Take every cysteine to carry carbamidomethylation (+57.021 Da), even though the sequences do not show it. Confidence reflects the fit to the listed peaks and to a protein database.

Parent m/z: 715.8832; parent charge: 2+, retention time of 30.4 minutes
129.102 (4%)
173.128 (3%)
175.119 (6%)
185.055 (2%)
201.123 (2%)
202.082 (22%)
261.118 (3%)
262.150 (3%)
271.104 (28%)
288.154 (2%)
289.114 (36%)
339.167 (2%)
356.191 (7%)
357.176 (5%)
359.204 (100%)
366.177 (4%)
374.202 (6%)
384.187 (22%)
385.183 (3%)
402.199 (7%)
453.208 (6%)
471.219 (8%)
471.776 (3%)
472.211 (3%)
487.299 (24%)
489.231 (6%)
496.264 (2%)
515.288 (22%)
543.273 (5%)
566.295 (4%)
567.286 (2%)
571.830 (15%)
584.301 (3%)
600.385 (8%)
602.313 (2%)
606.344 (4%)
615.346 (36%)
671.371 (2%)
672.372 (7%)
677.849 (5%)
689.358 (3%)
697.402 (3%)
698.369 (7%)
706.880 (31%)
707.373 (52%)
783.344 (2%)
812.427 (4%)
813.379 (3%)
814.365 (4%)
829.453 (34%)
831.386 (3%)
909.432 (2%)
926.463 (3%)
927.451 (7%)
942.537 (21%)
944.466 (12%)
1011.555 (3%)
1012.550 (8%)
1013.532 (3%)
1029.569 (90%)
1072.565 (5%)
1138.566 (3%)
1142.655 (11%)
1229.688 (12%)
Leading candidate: SNSISLDNLKPSR [firm]
Theoretical neutral mass: 1429.7525 Da; Precursor error: -0.5 ppm; Observed mass: 1429.752 Da; Order taken from the database: D7-N8
Identified fragments: 359.204 is y3, 1029.569 is y9, 707.373 is p-NH3 2+, 615.346 is y11 2+, 289.114 is b3, 829.453 is y7, 706.880 is p-H2O 2+, 271.104 is b3-H2O, 487.299 is y4, 202.082 is b2, 384.187 is b4-H2O, 515.288 is y9 2+, 942.537 is y8, 571.830 is y10 2+, 1229.688 is y11, 944.466 is b9, 1142.655 is y10, 471.219 is b5-H2O, 600.385 is y5, 1012.550 is y9-NH3, 672.372 is y12 2+, 402.199 is b4, 175.119 is y1, 489.231 is b5, 374.202 is a4, 1072.565 is b10, 812.427 is y7-NH3, 606.344 is y11-H2O 2+, 814.365 is b8-NH3, 831.386 is b8, 697.402 is y6-NH3, 471.776 is y8 2+, 584.301 is b6-H2O, 262.150 is y2, 926.463 is b9-H2O, 1011.555 is y9-H2O, 261.118 is a3, 813.379 is b8-H2O, 173.128 is internal SI-CO, 185.055 is b2-NH3, 201.123 is internal SI, 288.154 is internal SIS, 602.313 is b6

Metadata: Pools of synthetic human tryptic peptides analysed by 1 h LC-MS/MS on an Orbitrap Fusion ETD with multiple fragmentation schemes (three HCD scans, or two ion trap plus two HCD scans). Sample conditions: run type: standard. Fragmentation: HCD. The sample consists of synthetic peptides.